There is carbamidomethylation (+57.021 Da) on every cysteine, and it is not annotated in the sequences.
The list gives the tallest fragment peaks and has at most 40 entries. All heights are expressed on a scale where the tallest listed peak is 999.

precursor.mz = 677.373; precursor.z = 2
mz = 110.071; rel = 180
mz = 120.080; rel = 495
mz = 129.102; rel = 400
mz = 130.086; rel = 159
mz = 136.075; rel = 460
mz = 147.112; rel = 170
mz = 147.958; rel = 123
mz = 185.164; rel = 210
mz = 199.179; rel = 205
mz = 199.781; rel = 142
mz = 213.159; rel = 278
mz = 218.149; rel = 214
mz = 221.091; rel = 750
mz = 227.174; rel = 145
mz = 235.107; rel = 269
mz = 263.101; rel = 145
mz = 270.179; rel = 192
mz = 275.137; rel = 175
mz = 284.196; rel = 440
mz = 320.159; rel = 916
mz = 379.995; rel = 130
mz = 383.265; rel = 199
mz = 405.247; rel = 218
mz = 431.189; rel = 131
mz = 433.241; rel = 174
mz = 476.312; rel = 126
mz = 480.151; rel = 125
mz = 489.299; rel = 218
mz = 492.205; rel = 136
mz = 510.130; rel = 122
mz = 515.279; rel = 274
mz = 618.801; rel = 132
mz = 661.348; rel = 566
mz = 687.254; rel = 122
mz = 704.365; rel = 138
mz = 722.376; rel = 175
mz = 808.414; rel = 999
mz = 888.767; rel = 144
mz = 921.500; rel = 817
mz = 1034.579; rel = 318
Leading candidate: YGVILFGDTAVAK
Probability: 99%
Matched intensity: 71%
Observed mass: 1352.731 Da
Residues the ladder does not order: Y1-G2, G7-D8, T9-V11
Fragment ions:
147.112: y1
218.149: y2
489.299: y5
661.348: y7
808.414: y8
921.500: y9
1034.579: y10
221.091: b2
320.159: b3
433.241: b4
129.102: y1-18
130.086: y1-17
405.247: a4
185.164: int. VI-28
199.179: int. IL-28
213.159: int. VI
227.174: int. IL
270.179: int. GVI
383.265: int. GVIL
120.080: F immonium
136.075: Y immonium

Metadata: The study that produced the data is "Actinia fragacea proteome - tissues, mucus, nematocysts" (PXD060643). Source species: Actinia fragacea. Proteome survey of the sea anemone Actinia fragacea, comparing the venomous nematocyst extract with four tissues (acrorhagi, tentacles, mesenteric filaments, column) and mucus secretion. Nematocysts were isolated from pooled tentacles of specimen batches, and tissues and mucus were dissected from three specimens, to catalogue toxins, antimicrobial peptides and other bioactive proteins. Recorded for this sample: extract: SDT buffer protein extract, trypsin digest. Proteins were subjected to digestion with trypsin. These spectra were measured on Q Exactive HF.